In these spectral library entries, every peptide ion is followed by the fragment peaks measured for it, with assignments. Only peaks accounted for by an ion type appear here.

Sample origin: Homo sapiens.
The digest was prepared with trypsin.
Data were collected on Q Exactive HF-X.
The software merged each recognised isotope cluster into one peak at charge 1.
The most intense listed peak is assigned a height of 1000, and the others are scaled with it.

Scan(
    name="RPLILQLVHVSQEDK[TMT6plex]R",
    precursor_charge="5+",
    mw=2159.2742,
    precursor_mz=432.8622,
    peakList={101.071: (71, "imm Q"), 110.071: (498, "imm H"), 112.087: (64, "imm R-NH3"), 157.109: (76, "y1-H2O"), 158.093: (58, "y1-NH3"), 175.119: (290, "y1"), 183.150: (230, "int. PL-CO"), 211.145: (92, "int. PL"), 214.155: (135, "int. LQ-CO"), 230.171: (305, "intact tag"), 237.135: (383, "b2-NH3"), 242.150: (278, "int. LQ"), 254.162: (320, "b2"), 336.204: (53, "int. VHV"), 339.251: (240, "a3"), 349.235: (160, "b3-H2O"), 350.219: (93, "b3-NH3"), 355.235: (71, "int. ILQ"), 367.246: (1000, "b3"), 452.335: (484, "a4"), 480.330: (552, "b4"), 515.352: (45, "y2-NH3"), 532.378: (989, "y2"), 565.421: (26, "a5"), 593.414: (46, "b5"), 647.406: (71, "y3"), 904.506: (36, "y5"), 974.511: (31, "y6-NH3"), 991.539: (611, "y6"), 1090.608: (689, "y7"), 1209.651: (32, "y8-H2O"), 1227.667: (943, "y8"), 1326.735: (316, "y9"), 1439.819: (129, "y10"), 1550.857: (275, "y11-NH3")}
)
Probability correct: 99%